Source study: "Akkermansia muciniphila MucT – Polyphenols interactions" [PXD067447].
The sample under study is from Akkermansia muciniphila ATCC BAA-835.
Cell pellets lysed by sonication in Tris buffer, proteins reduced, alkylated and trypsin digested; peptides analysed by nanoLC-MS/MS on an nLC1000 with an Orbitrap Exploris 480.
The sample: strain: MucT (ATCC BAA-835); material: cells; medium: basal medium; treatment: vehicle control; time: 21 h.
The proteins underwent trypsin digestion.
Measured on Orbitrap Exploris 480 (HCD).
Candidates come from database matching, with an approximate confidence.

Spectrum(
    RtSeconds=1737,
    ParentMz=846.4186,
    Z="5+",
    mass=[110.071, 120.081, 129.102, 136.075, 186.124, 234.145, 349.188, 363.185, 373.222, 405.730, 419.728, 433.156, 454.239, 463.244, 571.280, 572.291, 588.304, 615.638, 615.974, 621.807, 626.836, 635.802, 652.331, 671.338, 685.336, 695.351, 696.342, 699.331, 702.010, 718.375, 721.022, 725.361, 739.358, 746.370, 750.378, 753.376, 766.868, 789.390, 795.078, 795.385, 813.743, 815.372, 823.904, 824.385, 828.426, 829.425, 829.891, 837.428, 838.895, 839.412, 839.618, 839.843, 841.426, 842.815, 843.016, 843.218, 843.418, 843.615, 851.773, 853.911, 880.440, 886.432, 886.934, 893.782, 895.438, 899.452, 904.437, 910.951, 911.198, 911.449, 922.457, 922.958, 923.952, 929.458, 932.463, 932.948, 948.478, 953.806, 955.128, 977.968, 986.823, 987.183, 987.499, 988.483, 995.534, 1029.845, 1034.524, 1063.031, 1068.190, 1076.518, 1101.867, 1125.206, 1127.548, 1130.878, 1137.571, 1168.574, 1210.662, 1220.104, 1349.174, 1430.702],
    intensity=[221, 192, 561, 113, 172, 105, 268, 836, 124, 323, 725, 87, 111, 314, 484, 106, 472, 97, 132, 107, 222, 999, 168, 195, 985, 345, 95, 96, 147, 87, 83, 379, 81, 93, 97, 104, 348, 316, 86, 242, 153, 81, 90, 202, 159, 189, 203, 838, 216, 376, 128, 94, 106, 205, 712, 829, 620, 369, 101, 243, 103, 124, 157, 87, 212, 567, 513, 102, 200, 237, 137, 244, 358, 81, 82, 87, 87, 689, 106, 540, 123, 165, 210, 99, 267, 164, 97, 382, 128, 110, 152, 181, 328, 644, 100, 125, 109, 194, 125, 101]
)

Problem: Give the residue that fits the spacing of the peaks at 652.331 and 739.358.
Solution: The observed gap, 87.027, agrees with the residue mass of serine (S), 87.032.

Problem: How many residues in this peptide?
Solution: 37 residues long.

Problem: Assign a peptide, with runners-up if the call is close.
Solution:
* FRFHHISTDEVYGSLGKEGLFTESTPYRPHSPYSASK [high]

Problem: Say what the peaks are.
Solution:
234.145 → y2+
652.331 → y6+
739.358 → y7+
695.351 → y12++
789.390 → y14++
853.911 → y15++
904.437 → y16++
977.968 → y17++
1034.524 → y18++
1063.031 → y19++
1127.548 → y20++
1220.104 → y22++
813.743 → y22+++
880.440 → y24+++
899.452 → y25+++
953.806 → y26+++
986.823 → y27+++
1029.845 → y28+++
1068.190 → y29+++
1101.867 → y30+++
1130.878 → y31+++
1168.574 → y32+++
588.304 → b4+
725.361 → b5+
363.185 → b5++
419.728 → b6++
463.244 → b7++
571.280 → b9++
635.802 → b10++
685.336 → b11++
766.868 → b12++
795.385 → b13++
838.895 → b14++
895.438 → b15++
923.952 → b16++
702.010 → b18+++
721.022 → b19+++
1137.571 → b20++
841.426 → b22+++
129.102 → y1-H2O+
454.239 → b7-H2O++
829.891 → b14-H2O++
886.432 → b15-H2O++
886.934 → b15-NH3++
842.815 → precursor-H2O^5
843.016 → precursor-NH3^5
186.124 → GK internal
433.156 → STDE internal
110.071 → imm H
120.081 → imm F
136.075 → imm Y
843.218 → precursor-NH3^5 iso1
843.418 → precursor-NH3^5 iso2
843.615 → precursor-NH3^5 iso3

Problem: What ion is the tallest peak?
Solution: The m/z 635.802 peak is b10++, meaning the first 10 residues (FRFHHISTDE), charge 2+.

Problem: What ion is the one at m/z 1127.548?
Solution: Ion y20++ is the peak at m/z 1127.548: the last 20 residues (EGLFTESTPYRPHSPYSASK), charge 2+.

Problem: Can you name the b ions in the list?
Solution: b4, b5, b6, b7, b9, b10, b11, b12, b13, b14, b15, b16, b18, b19, b20 and b22.